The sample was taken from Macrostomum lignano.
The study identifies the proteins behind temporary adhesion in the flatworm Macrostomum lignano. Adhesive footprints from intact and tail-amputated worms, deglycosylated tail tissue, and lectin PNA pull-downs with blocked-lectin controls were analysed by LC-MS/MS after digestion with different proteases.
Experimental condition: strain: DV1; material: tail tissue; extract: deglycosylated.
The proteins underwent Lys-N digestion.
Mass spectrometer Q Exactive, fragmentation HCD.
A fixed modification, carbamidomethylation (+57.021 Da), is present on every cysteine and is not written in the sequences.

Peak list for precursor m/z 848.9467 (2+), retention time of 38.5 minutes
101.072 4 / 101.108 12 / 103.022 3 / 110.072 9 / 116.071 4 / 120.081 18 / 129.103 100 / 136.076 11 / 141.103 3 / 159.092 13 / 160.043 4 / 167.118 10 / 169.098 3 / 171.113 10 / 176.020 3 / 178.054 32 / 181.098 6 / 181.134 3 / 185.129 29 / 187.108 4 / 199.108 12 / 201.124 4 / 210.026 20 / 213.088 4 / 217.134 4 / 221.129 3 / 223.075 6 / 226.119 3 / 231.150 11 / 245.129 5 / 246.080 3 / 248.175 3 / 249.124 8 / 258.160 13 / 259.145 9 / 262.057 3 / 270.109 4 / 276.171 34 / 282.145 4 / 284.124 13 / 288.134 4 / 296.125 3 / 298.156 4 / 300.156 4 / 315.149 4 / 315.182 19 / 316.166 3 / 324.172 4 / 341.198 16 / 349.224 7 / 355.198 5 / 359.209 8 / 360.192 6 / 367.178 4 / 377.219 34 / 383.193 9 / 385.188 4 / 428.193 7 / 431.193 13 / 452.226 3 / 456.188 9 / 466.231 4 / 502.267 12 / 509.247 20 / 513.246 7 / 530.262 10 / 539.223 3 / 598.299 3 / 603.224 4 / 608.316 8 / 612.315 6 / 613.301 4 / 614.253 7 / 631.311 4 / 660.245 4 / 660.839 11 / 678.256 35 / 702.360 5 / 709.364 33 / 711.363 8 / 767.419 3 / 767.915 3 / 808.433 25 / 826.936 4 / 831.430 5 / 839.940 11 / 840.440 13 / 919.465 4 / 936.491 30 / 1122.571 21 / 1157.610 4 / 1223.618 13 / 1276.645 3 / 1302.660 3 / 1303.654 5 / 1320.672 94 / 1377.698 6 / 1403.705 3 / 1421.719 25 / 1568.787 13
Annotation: y2 (296.125) | y3 (452.226) | y4 (509.247) | y5 (608.316) | y6 (709.364) | y7 (808.433) | y8 (936.491) | y9 (1122.571) | y10 (1223.618) | y10++ (612.315) | y11 (1320.672) | y11++ (660.839) | y12 (1421.719) | y12++ (711.363) | y13 (1568.787) | b2 (276.171) | b3 (377.219) | y8-NH3 (919.465) | y11-H2O (1302.660) | y11-NH3 (1303.654) | y12-H2O (1403.705) | y12-H2O++ (702.360) | b2-H2O (258.160) | b2-NH3 (259.145) | b3-H2O (359.209) | b3-NH3 (360.192) | a1 (101.108) | a2 (248.175) | a3 (349.224) | p-H2O++ (839.940) | p-NH3++ (840.440) | internal TP-CO (171.113) | internal TP-H2O (181.098) | internal TP (199.108) | internal VT (201.124) | internal FT-CO (221.129) | internal FT (249.124) | internal TPT-H2O (282.145) | internal TW (288.134) | internal TPT (300.156) | internal PTW-H2O (367.178) | internal PTW (385.188) | internal PTWQ (513.246) | imm(Q) (101.072) | imm(F) (120.081) | imm(Y) (136.076) | imm(W) (159.092)
Candidates:
- KFTPTWQVTVGRNY (0.99)
Modifications: none
Molecular formula: C79H117N21O21
Calculated monoisotopic mass: 1695.8733 Da
Share of listed intensity explained: 55%
Bond coverage: 12 of 13
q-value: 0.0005
Precursor neutral mass: 1695.879 Da
Peptide ends: one end was not made by the enzyme